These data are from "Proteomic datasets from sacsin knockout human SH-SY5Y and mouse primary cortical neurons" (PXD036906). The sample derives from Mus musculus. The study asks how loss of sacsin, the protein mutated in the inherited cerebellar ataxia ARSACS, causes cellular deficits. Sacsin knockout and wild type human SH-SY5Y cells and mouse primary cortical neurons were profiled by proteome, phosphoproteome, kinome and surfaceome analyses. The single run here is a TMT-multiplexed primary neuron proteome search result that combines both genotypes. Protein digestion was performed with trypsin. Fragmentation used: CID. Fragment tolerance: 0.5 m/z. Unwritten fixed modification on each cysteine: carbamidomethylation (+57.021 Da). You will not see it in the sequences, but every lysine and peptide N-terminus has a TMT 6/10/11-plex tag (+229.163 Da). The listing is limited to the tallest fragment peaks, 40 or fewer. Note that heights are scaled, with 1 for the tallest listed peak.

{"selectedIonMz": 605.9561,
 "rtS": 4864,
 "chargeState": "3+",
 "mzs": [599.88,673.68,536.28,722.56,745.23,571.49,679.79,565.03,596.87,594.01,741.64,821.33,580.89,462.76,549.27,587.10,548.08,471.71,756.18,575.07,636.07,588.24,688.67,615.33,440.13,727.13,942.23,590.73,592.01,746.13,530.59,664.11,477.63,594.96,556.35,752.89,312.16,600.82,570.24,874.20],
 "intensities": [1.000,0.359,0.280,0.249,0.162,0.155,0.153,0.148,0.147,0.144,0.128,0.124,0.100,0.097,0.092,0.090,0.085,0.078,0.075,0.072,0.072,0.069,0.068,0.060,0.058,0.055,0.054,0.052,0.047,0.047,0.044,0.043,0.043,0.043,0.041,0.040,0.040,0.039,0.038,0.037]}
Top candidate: EYFSWEGTFQHVG
Probability: 0.99
PTMs: only the fixed ones
Molecular formula: C83[13C]4H115N18[15N]O24
Monoisotopic mass: 1814.8467 Da
Matched intensity: 53%
Bond coverage: 7 of 12
Source protein: Elongation factor 1-gamma (Eef1g, Q9D8N0)
Species: Mus musculus
Neutral mass: 1814.846 Da
Order not fixed by the main ion series: E1-S4, G7-T8, V12-G13
Explained peaks: 312.16 [y3] | 440.13 [y4] | 587.10 [y5] | 745.23 [y7] | 874.20 [y8] | 530.59 [y9^2] | 756.18 [b4] | 942.23 [b5] | 536.28 [b6^2] | 615.33 [b8^2] | 688.67 [b9^2] | 752.89 [b10^2] | 821.33 [b11^2] | 570.24 [y5-NH3] | 679.79 [b9-H2O^2] | 565.03 [b7^2 or y10-H2O^2] | 599.88 [parent-H2O^3] | 746.13 [y7 isotope]